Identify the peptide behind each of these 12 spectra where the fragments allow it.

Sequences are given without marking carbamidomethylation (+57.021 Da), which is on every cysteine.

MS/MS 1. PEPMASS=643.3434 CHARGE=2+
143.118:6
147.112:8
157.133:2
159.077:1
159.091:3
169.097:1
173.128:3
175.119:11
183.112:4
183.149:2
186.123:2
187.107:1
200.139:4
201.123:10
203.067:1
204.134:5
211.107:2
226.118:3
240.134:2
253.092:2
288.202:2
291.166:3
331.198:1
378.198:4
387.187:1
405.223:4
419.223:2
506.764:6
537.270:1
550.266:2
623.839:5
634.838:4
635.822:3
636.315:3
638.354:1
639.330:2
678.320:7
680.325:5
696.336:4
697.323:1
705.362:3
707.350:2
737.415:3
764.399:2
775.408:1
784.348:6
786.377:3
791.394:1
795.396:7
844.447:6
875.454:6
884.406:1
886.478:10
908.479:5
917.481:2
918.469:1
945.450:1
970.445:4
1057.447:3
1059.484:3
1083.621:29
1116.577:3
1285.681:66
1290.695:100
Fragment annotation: y1 at 147.112 | y2 at 204.134 | y3 at 291.166 | y4 at 378.198 | y7 at 737.415 | y10 at 1083.621 | b2 at 203.067 | b6 at 696.336 | b7 at 795.396 | b8 at 908.479 | y2-H2O at 186.123 | y2-NH3 at 187.107 | b6-H2O at 678.320 | p-NH3²⁺ at 634.838 | p at 1285.681
Ranked matches:
* SDFGK(+14.02)FVLSSGK	85%
* none of these	15%
Theoretical neutral mass: 1284.6714 Da | Error: +0.7 ppm | Taxon: Homo sapiens

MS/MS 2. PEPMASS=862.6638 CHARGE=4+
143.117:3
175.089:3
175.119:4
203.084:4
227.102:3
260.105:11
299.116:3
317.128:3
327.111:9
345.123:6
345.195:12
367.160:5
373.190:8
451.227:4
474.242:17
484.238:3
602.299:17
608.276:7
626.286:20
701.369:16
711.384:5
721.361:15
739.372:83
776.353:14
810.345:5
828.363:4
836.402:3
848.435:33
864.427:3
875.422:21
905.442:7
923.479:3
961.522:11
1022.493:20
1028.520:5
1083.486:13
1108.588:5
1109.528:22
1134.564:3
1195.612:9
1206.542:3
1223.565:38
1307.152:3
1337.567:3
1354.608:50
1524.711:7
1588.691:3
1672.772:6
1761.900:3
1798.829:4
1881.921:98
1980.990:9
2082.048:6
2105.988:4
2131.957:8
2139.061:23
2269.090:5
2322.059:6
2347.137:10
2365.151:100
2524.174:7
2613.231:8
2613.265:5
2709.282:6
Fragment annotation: no ion series assigned
Ranked matches: none found

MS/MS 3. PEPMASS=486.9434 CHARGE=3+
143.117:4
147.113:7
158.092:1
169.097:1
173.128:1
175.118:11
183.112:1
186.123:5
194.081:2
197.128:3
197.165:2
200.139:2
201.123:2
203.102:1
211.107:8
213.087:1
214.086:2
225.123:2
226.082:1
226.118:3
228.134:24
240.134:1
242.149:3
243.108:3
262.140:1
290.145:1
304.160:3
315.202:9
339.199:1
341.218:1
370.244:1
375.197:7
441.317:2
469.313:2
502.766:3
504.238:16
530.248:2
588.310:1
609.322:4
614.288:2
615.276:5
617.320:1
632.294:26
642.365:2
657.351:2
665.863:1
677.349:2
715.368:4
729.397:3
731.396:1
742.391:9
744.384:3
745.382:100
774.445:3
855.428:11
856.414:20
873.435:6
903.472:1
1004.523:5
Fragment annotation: no ion series assigned
Ranked matches: no peptide assigned

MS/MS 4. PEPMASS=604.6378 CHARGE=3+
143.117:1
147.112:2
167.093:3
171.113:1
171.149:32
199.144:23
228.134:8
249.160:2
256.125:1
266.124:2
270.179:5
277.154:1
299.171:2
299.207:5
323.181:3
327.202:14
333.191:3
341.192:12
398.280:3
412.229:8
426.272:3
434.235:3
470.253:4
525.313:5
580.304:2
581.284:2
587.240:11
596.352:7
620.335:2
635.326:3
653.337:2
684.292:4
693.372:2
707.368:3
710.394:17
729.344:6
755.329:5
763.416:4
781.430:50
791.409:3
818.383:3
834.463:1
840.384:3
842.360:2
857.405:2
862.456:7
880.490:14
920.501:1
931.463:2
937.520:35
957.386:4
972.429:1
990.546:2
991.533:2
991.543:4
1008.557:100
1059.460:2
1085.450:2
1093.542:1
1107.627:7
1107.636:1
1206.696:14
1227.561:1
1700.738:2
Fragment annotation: y3 at 333.191 | y4 at 434.235 | y6 at 620.335 | y7 at 707.368 | y11 at 1093.542
Ranked matches:
* SSDTISKN(+0.98)GTLSSVTSAR	50%
* none of these	50%

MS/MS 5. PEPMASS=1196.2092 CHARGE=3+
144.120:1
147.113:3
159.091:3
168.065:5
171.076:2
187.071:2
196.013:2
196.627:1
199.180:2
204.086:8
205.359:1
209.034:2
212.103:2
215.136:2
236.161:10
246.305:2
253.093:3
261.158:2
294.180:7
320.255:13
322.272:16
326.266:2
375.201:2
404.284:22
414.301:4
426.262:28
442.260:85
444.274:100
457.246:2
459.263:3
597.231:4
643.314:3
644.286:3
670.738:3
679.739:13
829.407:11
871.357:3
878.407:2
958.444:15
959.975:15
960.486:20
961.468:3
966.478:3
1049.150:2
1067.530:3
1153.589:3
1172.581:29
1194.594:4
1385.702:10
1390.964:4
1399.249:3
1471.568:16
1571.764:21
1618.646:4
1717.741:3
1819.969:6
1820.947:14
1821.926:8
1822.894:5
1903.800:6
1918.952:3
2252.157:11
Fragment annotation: y1 at 147.113 | y2 at 294.180 | y3 at 457.246 | y5 at 643.314 | y7 at 829.407 | y8 at 958.444 | y10 at 1172.581 | y12 at 1385.702 | y14 at 1571.764 | b2 at 253.093 | b5 at 597.231 | b12²⁺ at 679.739 | b13 at 1471.568 | b14 at 1618.646 | b12-H2O²⁺ at 670.738 | int FVQ at 375.201
Ranked matches:
* HDSEQDN(+0.98)SDNNTIFVQGLGENVTIESVADYFK	30%
* HDSEQDNSDN(+0.98)NTIFVQGLGENVTIESVADYFK	30%
* HDSEQDNSDNN(+0.98)TIFVQGLGENVTIESVADYFK	20%
* none of these	20%
Taxon: Homo sapiens

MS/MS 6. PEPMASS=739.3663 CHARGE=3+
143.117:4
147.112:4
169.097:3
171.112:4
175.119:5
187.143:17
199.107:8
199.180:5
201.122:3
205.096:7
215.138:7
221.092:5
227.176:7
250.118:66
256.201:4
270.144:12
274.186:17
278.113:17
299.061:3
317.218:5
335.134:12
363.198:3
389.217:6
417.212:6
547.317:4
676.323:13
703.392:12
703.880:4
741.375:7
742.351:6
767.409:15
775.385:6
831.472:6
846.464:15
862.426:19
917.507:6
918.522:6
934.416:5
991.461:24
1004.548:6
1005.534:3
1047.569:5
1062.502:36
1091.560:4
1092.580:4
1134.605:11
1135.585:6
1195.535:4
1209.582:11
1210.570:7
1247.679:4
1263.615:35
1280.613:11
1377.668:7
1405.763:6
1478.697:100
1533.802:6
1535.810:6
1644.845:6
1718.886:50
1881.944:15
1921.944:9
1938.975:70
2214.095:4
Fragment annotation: no ion series assigned
Ranked matches: no peptide assigned

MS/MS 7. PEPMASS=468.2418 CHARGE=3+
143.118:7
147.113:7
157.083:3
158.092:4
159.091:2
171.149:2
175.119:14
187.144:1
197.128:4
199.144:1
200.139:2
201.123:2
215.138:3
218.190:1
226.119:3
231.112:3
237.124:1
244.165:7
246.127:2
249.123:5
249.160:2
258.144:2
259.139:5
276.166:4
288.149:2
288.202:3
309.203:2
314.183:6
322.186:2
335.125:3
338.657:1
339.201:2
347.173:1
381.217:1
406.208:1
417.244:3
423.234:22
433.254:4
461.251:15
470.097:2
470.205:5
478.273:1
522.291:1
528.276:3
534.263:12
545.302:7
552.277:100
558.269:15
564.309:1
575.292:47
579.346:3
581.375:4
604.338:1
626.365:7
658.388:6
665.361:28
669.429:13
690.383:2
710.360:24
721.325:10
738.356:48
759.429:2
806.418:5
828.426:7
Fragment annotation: y1 at 175.119 | y2 at 276.166 | y3 at 423.234 | y4 at 552.277 | y5 at 665.361 | y6 at 828.426 | b2 at 200.139 | b3 at 314.183 | b4 at 461.251 | b5 at 575.292 | b5²⁺ at 288.149 | b6 at 738.356 | y1-NH3 at 158.092 | y2-NH3 at 259.139 | y3-NH3 at 406.208 | y4-H2O at 534.263 | b5-NH3 at 558.269 | b6-NH3 at 721.325 | a4 at 433.254 | a6 at 710.360 | int FT-H2O at 231.112 | int FT at 249.123
Ranked matches:
* K(+14.02)GNFNYIEFTR	90%
Theoretical neutral mass: 1401.7041 Da | Error: -0.4 ppm

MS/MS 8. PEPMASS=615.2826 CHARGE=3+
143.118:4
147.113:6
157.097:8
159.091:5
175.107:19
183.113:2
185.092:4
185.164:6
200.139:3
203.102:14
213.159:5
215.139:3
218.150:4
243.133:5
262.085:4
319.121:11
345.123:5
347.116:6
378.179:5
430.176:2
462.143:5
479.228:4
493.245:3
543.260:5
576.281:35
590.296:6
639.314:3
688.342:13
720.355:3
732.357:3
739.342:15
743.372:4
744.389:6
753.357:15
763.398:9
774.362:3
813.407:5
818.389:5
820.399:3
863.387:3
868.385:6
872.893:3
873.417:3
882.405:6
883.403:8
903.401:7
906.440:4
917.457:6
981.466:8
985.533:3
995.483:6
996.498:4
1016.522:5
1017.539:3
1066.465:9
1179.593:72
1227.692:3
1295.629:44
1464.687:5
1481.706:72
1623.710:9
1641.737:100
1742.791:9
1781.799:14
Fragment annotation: y1 at 147.113 | y2 at 218.150 | y3 at 378.179 | y4 at 479.228 | y5 at 576.281 | y6 at 739.342 | y7 at 868.385 | y8 at 981.466 | y11 at 1295.629 | y12 at 1481.706 | y13 at 1641.737 | y14 at 1742.791 | b2 at 203.102 | y2-H2O at 200.139 | y11-H2O²⁺ at 639.314 | y12-NH3 at 1464.687 | y12-H2O²⁺ at 732.357 | b2-H2O at 185.092 | b3-H2O at 345.123 | a2 at 175.107 | int LE-CO at 215.139 | int LE at 243.133 | int TC at 262.085 | int CW-CO at 319.121 | int CW at 347.116 | int PTCA at 430.176 | int CWD at 462.143 | imm W at 159.091
Ranked matches:
* TTCWDGK(+14.02)LEYPTCAK	60%
* TTCWD(+14.02)GKLEYPTCAK	10%
* TTCWDGKLE(+14.02)YPTCAK	10%
* none of these	20%

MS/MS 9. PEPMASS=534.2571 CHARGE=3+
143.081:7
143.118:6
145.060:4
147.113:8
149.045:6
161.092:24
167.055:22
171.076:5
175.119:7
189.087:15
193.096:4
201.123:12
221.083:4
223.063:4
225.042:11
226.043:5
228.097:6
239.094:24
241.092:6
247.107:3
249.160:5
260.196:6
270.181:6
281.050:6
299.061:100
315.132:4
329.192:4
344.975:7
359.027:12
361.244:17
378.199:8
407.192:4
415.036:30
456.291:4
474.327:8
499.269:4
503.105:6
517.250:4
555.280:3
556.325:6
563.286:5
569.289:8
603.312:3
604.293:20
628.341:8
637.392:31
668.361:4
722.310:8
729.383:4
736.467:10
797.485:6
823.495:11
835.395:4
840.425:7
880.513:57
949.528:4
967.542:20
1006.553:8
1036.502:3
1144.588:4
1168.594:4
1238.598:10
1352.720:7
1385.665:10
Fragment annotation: y1 at 175.119 | y5 at 628.341 | y6 at 729.383 | y9 at 1036.502 | y11 at 1238.598 | y12 at 1385.665
Ranked matches:
* QSFTTVADTPENLR + a sodium ion in place of a proton (+21.982 Da) (site open)	40%
* none of these	60%

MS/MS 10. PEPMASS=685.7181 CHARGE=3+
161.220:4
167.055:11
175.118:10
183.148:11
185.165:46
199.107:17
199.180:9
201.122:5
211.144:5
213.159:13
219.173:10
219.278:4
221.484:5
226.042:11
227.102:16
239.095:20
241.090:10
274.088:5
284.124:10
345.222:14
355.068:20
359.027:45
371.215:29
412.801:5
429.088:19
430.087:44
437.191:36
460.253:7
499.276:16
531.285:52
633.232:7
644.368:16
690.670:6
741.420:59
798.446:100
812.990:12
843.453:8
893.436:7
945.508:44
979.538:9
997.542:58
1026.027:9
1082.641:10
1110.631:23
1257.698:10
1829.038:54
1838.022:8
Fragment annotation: y1 at 175.118 | y3 at 345.222 | y4 at 460.253 | y5 at 531.285 | y6 at 644.368 | y7 at 741.420 | y7²⁺ at 371.215 | y8 at 798.446 | y9 at 945.508 | y15²⁺ at 812.990 | y17 at 1829.038 | b2 at 227.102 | b3 at 284.124 | b9 at 997.542 | b9²⁺ at 499.276 | b10 at 1110.631 | b11 at 1257.698 | b9-H2O at 979.538 | a2 at 199.107 | int PI-CO at 183.148 | int VT at 201.122 | int PI at 211.144
Ranked matches:
* (+26.02)-EAGFLRPVTIFGPIADVAR	85%
* none of these	15%
Theoretical neutral mass: 2054.1313 Da | Error: +0.6 ppm | Taxon: Homo sapiens

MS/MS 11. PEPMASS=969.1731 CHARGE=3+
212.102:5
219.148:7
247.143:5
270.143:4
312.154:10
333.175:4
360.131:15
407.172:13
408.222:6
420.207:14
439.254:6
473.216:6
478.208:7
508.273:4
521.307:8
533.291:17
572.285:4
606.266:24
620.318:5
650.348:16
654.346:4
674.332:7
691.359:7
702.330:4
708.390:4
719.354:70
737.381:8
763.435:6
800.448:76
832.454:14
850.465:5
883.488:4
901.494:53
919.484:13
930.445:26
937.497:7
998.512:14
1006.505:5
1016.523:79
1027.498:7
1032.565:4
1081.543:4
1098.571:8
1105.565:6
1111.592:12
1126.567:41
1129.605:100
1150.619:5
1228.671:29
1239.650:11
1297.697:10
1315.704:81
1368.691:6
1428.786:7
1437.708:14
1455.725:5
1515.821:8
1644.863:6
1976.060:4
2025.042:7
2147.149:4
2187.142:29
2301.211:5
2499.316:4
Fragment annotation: y3 at 333.175 | y4 at 420.207 | y5 at 533.291 | y8 at 800.448 | y9 at 901.494 | y10 at 1016.523 | y11 at 1129.605 | y12 at 1228.671 | y13 at 1315.704 | y14 at 1428.786 | y15 at 1515.821 | y19 at 1976.060 | y21 at 2187.142 | y22²⁺ at 1150.619 | y24 at 2499.316 | b2 at 247.143 | b3 at 407.172 | b4 at 478.208 | b5 at 606.266 | b6 at 719.354 | b8 at 930.445 | b9 at 1027.498 | b10 at 1126.567 | b11 at 1239.650 | y9-H2O at 883.488 | y10-H2O at 998.512 | y11-H2O at 1111.592 | y13-H2O at 1297.697 | b6-NH3 at 702.330 | a2 at 219.148 | a6 at 691.359 | a10 at 1098.571 | int PN at 212.102 | int CAQ at 360.131 | int PNPV at 408.222 | int CAQL at 473.216 | int PNPVL at 521.307
Ranked matches:
* FVCAQLPNPVLESISVIDTPGILSGEK + a sodium ion in place of a proton (+21.982 Da) (site open)	90%
Taxon: Homo sapiens

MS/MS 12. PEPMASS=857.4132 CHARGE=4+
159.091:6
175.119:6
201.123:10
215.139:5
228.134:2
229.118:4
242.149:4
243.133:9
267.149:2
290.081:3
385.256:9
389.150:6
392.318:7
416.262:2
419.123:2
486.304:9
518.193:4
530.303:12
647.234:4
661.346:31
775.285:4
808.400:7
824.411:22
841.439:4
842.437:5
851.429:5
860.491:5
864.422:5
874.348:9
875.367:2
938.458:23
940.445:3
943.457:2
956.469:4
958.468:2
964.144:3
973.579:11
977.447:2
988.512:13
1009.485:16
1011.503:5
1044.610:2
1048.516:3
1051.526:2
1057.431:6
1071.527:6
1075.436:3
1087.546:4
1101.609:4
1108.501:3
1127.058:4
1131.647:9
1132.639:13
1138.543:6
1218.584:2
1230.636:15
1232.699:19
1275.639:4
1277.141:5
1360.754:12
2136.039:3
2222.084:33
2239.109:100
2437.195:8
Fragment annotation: y1 at 175.119 | y3 at 416.262 | y4 at 530.303 | y5 at 661.346 | y6 at 824.411 | y7 at 938.458 | y8 at 1009.485 | y9 at 1138.543 | y19²⁺ at 1071.527 | y20 at 2239.109 | y23²⁺ at 1277.141 | b2 at 229.118 | b3 at 389.150 | b4 at 518.193 | b5 at 647.234 | b6 at 775.285 | b7 at 874.348 | b9 at 1075.436 | y20-NH3 at 2222.084 | b9-H2O at 1057.431 | a2 at 201.123 | int IT at 215.139 | int QV at 228.134 | int LQ at 242.149 | int LE at 243.133 | int CE at 290.081 | int CEE at 419.123
Ranked matches:
* DICEEQVNSLPGSITK(+14.02)AGDFLEANYMNLQR	65%
* DICEEQVNSLPGSITKAGD(+14.02)FLEANYMNLQR	15%
* none of these	20%

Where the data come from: The sample was obtained from Homo sapiens. Protease for the digest: trypsin. Instrument | Q Exactive.